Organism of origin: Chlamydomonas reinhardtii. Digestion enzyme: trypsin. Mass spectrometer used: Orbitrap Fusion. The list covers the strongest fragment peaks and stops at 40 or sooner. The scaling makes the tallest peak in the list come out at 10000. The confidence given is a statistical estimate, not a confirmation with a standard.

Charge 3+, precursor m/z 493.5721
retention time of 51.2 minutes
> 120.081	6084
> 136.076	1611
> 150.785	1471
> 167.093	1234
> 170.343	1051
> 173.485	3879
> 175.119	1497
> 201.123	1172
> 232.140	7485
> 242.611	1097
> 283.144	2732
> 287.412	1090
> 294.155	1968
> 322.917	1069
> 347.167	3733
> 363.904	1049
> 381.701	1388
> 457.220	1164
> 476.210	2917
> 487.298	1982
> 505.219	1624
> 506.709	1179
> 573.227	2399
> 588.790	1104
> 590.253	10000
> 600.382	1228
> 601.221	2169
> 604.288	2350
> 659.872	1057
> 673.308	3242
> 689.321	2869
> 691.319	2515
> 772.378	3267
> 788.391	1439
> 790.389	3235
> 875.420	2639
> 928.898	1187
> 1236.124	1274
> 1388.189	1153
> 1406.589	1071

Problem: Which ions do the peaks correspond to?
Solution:
- 175.119: y1
- 232.140: y2
- 347.167: y3
- 476.210: y4
- 590.253: y5
- 689.321: y6
- 788.391: y7
- 875.420: y8
- 505.219: b4
- 604.288: b5
- 691.319: b6
- 790.389: b7
- 573.227: y5-17
- 673.308: b6-18
- 772.378: b7-18
- 283.144: a2
- 294.155: internal-GHV
- 457.220: internal-YGHV
- 120.081: imm(F)
- 136.076: imm(Y)

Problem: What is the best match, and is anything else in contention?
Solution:
* FYGHVSVVNEDGR: 0.99

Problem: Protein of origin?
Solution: Alpha-1,4 glucan phosphorylase (CHLRE_12g552200v5, A8IYK1), residues 368 to 380 (shared; other genes: 1).